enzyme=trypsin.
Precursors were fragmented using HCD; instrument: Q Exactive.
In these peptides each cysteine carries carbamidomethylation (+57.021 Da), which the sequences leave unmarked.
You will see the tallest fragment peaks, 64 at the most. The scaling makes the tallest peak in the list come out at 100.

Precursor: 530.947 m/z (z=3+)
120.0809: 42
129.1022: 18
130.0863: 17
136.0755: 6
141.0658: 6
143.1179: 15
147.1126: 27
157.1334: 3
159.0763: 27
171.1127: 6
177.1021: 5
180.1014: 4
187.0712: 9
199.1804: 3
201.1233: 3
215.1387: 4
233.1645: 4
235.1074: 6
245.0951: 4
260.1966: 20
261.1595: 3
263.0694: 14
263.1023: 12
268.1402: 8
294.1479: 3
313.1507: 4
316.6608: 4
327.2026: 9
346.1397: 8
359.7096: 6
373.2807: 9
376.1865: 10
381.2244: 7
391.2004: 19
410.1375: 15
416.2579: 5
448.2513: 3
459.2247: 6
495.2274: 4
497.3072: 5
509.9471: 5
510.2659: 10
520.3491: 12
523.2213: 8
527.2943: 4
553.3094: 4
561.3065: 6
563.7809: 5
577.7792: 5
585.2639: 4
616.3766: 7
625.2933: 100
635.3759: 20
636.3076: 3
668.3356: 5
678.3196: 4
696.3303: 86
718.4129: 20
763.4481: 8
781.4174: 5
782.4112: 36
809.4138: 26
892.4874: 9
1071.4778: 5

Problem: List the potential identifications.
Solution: (pyro)-QRIEDALM(ox)DFLLK
How sure: confident

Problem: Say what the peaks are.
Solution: 147.1126: y1, 260.1966: y2, 373.2807: y3, 520.3491: y4, 635.3759: y5, 782.4112: y6, 448.2513: y7²⁺, 268.1402: b2, 381.2244: b3, 510.2659: b4, 625.2933: b5, 313.1507: b5²⁺, 696.3303: b6, 809.4138: b7, 1071.4778: b9, 129.1022: y1-H2O, 130.0863: y1-NH3, 718.4129: y6-CH4SO, 678.3196: b6-H2O, 668.3356: a6, 781.4174: a7, 159.0763: internal DA-CO, 187.0712: internal DA, 233.1645: internal FL-CO, 235.1074: internal DF-CO, 261.1595: internal FL, 263.0694: internal M(ox)D, 263.1023: internal DF, 376.1865: internal DFL, 410.1375: internal M(ox)DF, 523.2213: internal LM(ox)DF, 120.0809: Imm-F

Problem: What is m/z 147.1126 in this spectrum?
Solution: What appears at m/z 147.1126 is y1, namely the last residue (K), charge 1+.